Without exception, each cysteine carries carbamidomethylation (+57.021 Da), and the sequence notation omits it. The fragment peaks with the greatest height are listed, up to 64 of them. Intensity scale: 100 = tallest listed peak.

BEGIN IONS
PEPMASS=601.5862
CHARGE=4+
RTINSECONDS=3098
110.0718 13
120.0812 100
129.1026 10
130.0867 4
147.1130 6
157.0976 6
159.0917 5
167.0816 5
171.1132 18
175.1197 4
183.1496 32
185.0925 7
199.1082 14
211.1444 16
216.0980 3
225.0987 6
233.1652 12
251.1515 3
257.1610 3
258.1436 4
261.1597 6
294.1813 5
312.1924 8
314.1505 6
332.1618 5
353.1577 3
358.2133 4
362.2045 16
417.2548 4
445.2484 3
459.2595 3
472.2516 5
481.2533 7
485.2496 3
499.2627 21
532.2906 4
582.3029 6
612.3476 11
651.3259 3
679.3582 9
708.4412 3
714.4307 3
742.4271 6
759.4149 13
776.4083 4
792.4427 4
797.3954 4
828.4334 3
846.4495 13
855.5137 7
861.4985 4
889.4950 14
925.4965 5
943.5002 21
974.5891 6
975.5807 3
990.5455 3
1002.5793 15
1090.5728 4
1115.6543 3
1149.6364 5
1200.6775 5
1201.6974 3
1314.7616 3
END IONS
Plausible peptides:
* TPIFFIRDPILFPSFIHSQK, probability 99%
Modified residues: none | Molecular formula: C118H175N27O27 | Calculated monoisotopic mass: 2402.3151 Da | Share of listed intensity explained: 80% | Cleavages seen: 13 of 19 | From protein: Catalase (CAT, P04040) | Residues: 150-169 | Precursor neutral mass: 2402.316 Da | Residues whose order the peaks leave open: T1-P2, F5-D8, P9-I10, S18-Q19
Explained peaks: 147.1130 y1 | 362.2045 y3 | 499.2627 y4 | 612.3476 y5 | 759.4149 y6 | 846.4495 y7 | 943.5002 y8 | 472.2516 y8++ | 1090.5728 y9 | 199.1082 b2 | 312.1924 b3 | 459.2595 b4 | 990.5455 b8 | 1200.6775 b10 | 129.1026 y1-H2O | 130.0867 y1-NH3 | 257.1610 y2-H2O | 258.1436 y2-NH3 | 481.2533 y4-H2O | 828.4334 y7-H2O | 925.4965 y8-H2O | 294.1813 b3-H2O | 171.1132 a2 | 157.0976 int. PS-CO | 167.0816 int. PS-H2O | 183.1496 int. PI-CO | 185.0925 int. PS | 211.1444 int. PI | 216.0980 int. SQ | 225.0987 int. HS | 233.1652 int. IF-CO | 251.1515 int. IH | 261.1597 int. IF | 314.1505 int. FPS-H2O | 332.1618 int. FPS | 353.1577 int. HSQ | 358.2133 int. PIF | 445.2484 int. LFPS | 485.2496 int. SFIH | 532.2906 int. FIRD | 582.3029 int. PSFIH | 110.0718 imm. H | 120.0812 imm. F

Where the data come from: Derived from Homo sapiens. Fragmentation: HCD.